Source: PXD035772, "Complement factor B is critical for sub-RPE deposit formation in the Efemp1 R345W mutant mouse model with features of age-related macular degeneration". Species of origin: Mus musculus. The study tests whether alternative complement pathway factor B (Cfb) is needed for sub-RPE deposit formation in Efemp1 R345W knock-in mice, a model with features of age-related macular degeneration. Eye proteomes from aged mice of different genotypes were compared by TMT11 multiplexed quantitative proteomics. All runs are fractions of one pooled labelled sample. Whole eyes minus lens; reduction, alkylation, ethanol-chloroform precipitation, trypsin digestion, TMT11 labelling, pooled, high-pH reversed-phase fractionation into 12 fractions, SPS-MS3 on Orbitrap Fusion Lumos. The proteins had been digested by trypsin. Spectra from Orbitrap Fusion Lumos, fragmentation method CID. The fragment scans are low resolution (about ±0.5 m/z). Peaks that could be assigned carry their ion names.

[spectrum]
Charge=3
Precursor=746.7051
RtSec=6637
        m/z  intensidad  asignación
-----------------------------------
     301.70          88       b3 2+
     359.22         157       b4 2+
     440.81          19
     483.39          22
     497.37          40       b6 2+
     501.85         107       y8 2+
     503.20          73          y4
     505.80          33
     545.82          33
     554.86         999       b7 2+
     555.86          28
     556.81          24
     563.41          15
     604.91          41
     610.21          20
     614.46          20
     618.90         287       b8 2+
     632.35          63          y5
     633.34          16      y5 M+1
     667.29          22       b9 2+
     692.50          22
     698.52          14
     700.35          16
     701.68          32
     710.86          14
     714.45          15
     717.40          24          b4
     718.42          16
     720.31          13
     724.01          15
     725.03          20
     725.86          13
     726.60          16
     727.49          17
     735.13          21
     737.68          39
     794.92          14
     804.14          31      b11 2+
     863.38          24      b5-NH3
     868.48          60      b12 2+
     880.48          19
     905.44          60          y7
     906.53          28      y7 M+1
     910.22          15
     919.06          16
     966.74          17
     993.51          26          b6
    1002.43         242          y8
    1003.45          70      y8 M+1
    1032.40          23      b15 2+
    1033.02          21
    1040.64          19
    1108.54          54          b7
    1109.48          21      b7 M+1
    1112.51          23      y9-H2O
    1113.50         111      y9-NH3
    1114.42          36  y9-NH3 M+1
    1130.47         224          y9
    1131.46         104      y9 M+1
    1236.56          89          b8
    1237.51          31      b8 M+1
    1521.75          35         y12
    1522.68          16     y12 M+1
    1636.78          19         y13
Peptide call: [TMT6plex]-RTDDYLDQPC[Carbamidomethyl]LETINR
ID confidence: 99%
Runners-up: n/a
Elemental formula: C91[13C]4H153N26[15N]O33S | Theoretical neutral mass: 2237.0949 Da | Precursor error: -0.7 ppm | Backbone bonds with an ion: 9 of 15 | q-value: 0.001 | Observed mass: 2237.093 Da | Peptide ends: one end was not made by the enzyme | Stretches of unproven order: R1-D3, Y5-L6, C10-L11, T13-N15